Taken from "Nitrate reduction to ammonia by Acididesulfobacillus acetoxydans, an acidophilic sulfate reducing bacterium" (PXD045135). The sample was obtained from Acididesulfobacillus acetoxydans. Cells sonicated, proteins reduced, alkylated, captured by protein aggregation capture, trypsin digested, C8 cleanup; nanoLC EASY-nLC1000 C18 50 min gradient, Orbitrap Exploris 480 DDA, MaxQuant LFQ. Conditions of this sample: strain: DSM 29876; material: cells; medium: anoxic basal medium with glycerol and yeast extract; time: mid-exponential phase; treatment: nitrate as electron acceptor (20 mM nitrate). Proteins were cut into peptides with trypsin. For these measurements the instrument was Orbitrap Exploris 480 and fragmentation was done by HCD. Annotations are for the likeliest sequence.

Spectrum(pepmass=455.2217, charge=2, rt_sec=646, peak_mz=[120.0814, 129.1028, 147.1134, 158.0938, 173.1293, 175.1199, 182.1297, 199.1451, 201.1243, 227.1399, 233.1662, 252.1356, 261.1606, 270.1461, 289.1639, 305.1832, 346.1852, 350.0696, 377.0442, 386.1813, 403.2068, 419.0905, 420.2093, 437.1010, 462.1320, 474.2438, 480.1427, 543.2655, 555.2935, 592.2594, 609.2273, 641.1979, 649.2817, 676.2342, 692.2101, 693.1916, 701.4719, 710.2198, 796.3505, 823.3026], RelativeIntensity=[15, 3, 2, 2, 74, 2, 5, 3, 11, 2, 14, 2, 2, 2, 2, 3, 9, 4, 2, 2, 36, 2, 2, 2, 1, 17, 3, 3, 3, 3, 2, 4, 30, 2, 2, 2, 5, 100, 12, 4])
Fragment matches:
y1: 147.1134
y3: 305.1832
y4: 420.2093
y6: 592.2594
y7: 649.2817
y8: 796.3505
b2: 261.1606
y1-H2O: 129.1028
y2-NH3: 201.1243
a2: 233.1662
imm(F): 120.0814
Proposed sequence: LFGGDDSAK, probability 99%
Formula: C39H60N10O15
Calculated monoisotopic mass: 908.4240 Da
Share of listed intensity explained: 25%
From protein: Transcription antitermination protein NusB (nusB, A0A8S0XYC6)
Residues: 113-121
Protein's organism: Acididesulfobacillus acetoxydans
Measured neutral mass: 908.429 Da
Residues whose order the peaks leave open: G4-D5, S7-A8